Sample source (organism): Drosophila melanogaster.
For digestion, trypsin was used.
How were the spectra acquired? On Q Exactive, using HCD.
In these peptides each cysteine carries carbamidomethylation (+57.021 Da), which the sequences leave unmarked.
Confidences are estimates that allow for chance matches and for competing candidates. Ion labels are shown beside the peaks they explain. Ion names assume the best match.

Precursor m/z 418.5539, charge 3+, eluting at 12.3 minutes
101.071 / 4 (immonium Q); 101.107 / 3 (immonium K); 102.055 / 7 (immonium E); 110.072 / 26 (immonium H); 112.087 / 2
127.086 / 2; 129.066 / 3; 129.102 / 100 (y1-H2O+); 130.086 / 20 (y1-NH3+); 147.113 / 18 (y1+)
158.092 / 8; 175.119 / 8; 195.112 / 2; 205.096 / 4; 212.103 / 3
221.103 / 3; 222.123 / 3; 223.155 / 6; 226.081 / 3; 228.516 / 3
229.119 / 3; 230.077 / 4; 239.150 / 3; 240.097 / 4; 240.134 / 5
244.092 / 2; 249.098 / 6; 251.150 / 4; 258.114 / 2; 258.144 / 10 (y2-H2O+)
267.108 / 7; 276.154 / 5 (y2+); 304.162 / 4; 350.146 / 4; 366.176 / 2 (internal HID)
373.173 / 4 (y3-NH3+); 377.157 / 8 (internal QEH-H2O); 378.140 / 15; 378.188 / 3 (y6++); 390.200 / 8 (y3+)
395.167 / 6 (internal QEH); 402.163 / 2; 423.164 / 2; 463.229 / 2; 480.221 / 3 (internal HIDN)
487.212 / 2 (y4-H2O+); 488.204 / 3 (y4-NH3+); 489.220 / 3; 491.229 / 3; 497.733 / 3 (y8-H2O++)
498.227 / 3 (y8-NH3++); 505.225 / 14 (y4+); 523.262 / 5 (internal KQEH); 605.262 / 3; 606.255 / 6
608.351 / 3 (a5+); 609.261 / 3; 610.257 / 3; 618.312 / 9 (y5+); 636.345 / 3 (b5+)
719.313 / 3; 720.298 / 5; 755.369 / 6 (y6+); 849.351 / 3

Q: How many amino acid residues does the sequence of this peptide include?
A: 10 amino acid residues.

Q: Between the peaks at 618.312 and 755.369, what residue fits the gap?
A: A gap of 137.057 fits histidine (H), residue mass 137.059.

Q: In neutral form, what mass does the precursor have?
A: Subtract 1.00728 from the m/z and multiply the result by 3: 1252.640 Da.

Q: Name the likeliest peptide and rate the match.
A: LKQEHIDNEK
ID confidence: near certain

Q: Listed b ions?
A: b5.

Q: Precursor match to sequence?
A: Theory gives m/z 418.5543; the error is then -1.0 ppm.